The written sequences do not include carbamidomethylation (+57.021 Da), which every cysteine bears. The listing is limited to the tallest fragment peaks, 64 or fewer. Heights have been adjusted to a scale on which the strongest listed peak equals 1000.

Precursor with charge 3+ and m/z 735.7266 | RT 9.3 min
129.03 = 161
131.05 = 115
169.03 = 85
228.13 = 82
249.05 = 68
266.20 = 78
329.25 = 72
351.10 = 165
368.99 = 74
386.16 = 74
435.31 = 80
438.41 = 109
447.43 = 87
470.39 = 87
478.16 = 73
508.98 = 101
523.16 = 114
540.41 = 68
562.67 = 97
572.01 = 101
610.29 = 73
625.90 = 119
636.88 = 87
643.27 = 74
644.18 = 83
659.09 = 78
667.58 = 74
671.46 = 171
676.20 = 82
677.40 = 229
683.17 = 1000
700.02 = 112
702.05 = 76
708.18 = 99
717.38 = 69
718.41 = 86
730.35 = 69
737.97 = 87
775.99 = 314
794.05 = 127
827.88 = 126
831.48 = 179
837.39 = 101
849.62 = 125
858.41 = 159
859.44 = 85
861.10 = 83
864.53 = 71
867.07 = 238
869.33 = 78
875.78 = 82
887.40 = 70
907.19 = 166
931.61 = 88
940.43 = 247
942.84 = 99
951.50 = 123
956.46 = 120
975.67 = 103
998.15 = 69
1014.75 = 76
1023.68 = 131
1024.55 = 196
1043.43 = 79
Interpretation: SAPATVKPPANQSSATTSPHKK [0.90]
Calculated mass: 2204.1549 Da; Precursor error: +1.4 ppm; From protein: Centrosome-associated zinc finger protein Cp190 (Cp190, Q24478); Position in protein: 375-396; Species: Drosophila melanogaster
Peak labels: 131.05 = a2, 228.13 = a3, 435.31 = y8(2+), 643.27 = y12(2+), 683.17 = y20(3+), 775.99 = y15(2+), 869.33 = y8, 940.43 = y18(2+), 956.46 = y9, 975.67 = y19(2+), 1024.55 = y20(2+), 1043.43 = y10

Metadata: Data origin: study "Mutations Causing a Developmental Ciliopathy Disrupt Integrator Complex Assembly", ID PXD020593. Organisms in this study: Drosophila melanogaster and Homo sapiens. Recorded for this sample: strain: S2. Digestion protease: trypsin. Measurements were performed with Orbitrap Fusion as the instrument. Low-resolution MS/MS; allow 0.5 m/z on fragment masses.